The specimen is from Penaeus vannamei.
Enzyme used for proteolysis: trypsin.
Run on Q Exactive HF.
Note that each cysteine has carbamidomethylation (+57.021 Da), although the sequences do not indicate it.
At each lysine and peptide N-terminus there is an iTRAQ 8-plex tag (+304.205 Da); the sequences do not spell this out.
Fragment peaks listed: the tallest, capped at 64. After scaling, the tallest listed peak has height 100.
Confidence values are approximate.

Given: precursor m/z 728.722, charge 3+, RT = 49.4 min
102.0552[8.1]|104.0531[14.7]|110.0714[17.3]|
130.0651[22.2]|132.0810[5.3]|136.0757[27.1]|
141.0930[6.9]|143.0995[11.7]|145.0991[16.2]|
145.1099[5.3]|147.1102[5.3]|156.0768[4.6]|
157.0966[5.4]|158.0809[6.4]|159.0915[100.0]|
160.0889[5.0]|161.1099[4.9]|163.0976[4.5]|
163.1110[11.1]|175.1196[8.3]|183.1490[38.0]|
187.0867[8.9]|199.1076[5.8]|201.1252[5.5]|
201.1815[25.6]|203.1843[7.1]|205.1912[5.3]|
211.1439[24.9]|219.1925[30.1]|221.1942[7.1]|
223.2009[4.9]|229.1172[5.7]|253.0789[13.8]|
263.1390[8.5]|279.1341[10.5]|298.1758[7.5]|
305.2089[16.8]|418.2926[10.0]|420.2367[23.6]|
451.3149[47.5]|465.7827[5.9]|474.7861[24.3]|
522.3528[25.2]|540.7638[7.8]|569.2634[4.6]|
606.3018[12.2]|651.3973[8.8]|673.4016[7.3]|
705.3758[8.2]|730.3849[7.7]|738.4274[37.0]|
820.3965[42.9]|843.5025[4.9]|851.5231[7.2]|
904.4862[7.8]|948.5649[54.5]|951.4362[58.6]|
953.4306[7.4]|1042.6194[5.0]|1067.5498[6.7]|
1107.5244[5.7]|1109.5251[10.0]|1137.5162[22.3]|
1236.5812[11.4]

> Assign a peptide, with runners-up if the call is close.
{"N(+0.98)GEVDMWVPLSEAK": "almost certain"}

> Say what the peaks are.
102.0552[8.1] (Imm-E)|104.0531[14.7] (Imm-M)|110.0714[17.3] (unknown)|
130.0651[22.2] (unknown)|132.0810[5.3] (unknown)|136.0757[27.1] (unknown)|
141.0930[6.9] (unknown)|143.0995[11.7] (unknown)|145.0991[16.2] (unknown)|
145.1099[5.3] (unknown)|147.1102[5.3] (unknown)|156.0768[4.6] (unknown)|
157.0966[5.4] (unknown)|158.0809[6.4] (unknown)|159.0915[100.0] (Imm-W)|
160.0889[5.0] (unknown)|161.1099[4.9] (unknown)|163.0976[4.5] (unknown)|
163.1110[11.1] (unknown)|175.1196[8.3] (unknown)|183.1490[38.0] (internal-PL-CO)|
187.0867[8.9] (unknown)|199.1076[5.8] (unknown)|201.1252[5.5] (unknown)|
201.1815[25.6] (unknown)|203.1843[7.1] (unknown)|205.1912[5.3] (unknown)|
211.1439[24.9] (internal-PL)|219.1925[30.1] (unknown)|221.1942[7.1] (unknown)|
223.2009[4.9] (unknown)|229.1172[5.7] (internal-EV)|253.0789[13.8] (unknown)|
263.1390[8.5] (unknown)|279.1341[10.5] (unknown)|298.1758[7.5] (internal-PLS)|
305.2089[16.8] (tag ion)|418.2926[10.0] (unknown)|420.2367[23.6] (b1)|
451.3149[47.5] (y1)|465.7827[5.9] (y6-H2O++)|474.7861[24.3] (y6++)|
522.3528[25.2] (y2)|540.7638[7.8] (unknown)|569.2634[4.6] (unknown)|
606.3018[12.2] (b3)|651.3973[8.8] (y3)|673.4016[7.3] (unknown)|
705.3758[8.2] (b4)|730.3849[7.7] (unknown)|738.4274[37.0] (y4)|
820.3965[42.9] (b5)|843.5025[4.9] (unknown)|851.5231[7.2] (unknown)|
904.4862[7.8] (unknown)|948.5649[54.5] (y6)|951.4362[58.6] (b6)|
953.4306[7.4] (unknown)|1042.6194[5.0] (unknown)|1067.5498[6.7] (unknown)|
1107.5244[5.7] (unknown)|1109.5251[10.0] (a7)|1137.5162[22.3] (b7)|
1236.5812[11.4] (b8)